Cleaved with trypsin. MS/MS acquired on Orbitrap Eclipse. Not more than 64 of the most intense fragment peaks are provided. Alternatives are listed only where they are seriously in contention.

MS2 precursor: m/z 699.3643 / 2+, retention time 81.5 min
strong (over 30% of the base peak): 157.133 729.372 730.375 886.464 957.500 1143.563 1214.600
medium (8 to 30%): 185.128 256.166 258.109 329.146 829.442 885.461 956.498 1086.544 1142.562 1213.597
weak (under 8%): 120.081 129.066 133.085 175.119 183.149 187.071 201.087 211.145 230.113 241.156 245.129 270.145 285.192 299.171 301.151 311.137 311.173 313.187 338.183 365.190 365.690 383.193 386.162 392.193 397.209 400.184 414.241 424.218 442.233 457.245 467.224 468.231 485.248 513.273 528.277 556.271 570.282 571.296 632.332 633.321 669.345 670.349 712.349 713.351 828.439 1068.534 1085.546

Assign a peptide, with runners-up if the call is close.
AIAGEAGVPFFYR
Match probability: 99%

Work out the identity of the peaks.
F immonium 120.081, a2 157.133, y1 175.119, b2 185.128, b3 256.166, internal-AGE 258.109, a4 285.192, b4 313.187, internal-AGEA 329.146, y2 338.183, b5-H2O 424.218, b5 442.233, y3-NH3 468.231, y3 485.248, b6 513.273, b7 570.282, y5-NH3 712.349, y5 729.372, y6 828.439, y7 885.461, y8 956.498, y9 1085.546, y10 1142.562, y11 1213.597